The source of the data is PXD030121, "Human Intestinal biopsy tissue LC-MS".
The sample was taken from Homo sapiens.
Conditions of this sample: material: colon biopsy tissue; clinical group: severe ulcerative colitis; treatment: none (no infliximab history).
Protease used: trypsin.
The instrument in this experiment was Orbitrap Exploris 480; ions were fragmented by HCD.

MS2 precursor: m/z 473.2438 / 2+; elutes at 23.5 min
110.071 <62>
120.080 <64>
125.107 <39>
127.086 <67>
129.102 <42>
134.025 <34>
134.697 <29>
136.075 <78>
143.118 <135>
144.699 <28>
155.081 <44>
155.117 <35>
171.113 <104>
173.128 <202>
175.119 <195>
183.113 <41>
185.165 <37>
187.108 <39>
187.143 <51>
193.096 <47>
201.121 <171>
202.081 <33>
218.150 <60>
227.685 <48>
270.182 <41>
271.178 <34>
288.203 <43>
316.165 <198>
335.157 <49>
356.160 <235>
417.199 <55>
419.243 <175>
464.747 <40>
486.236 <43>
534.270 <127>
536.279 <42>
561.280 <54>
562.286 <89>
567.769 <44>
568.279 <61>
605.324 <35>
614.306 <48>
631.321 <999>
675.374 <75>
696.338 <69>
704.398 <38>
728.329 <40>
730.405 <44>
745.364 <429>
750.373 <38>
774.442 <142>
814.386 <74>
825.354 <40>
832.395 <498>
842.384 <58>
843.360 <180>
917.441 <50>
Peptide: LSNPDLMR
Conf.: 98%
Other candidates: none in contention
Elemental formula: C39H68N12O13S
Calculated monoisotopic mass: 944.4750 Da
Backbone bonds with an ion: 6 of 7
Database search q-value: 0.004
Observed mass: 944.473 Da
Residues whose order the peaks leave open: L6-M7
Fragment ions: y1 = 175.119; y3 = 419.243; y4 = 534.270; y5 = 631.321; y5++ = 316.165; y6 = 745.364; y7 = 832.395; b2 = 201.121; y7-H2O = 814.386; b2-H2O = 183.113; a2 = 173.128; int. SN = 202.081